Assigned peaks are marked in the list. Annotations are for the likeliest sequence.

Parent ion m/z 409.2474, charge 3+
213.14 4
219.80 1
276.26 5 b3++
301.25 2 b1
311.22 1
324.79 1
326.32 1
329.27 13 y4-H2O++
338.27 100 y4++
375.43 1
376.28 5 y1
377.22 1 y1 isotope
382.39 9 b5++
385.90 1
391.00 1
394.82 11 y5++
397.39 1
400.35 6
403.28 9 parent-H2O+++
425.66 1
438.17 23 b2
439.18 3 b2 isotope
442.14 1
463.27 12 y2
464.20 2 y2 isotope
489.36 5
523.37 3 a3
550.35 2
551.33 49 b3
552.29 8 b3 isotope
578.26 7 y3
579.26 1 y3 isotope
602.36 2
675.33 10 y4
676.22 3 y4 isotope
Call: [+229.1629]-AHLPDSK[+229.1629] 99%
Calculated mass: 1224.7232 Da | Mass error: -2.3 ppm | Cleavages seen: 6 of 6 | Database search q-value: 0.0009 | Protein: Glycine N-methyltransferase (Gnmt, P13255) | Precursor neutral mass: 1224.720 Da | Residues whose order the peaks leave open: none

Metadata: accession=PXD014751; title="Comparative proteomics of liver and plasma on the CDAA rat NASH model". The sample is from Rattus norvegicus. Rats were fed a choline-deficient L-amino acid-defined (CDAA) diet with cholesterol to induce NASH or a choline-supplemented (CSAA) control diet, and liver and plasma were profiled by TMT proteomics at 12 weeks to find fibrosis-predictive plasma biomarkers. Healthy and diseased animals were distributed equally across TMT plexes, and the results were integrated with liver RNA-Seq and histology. Sample details: strain: Han Wistar (RjHan:WI); time: 12 weeks on diet; diet: CDAA and CSAA animals mixed in one TMT plex. The peptides result from digestion with trypsin. Fragmentation: CID; instrument: Orbitrap Fusion Lumos. The fragment scans are low resolution (about ±0.5 m/z).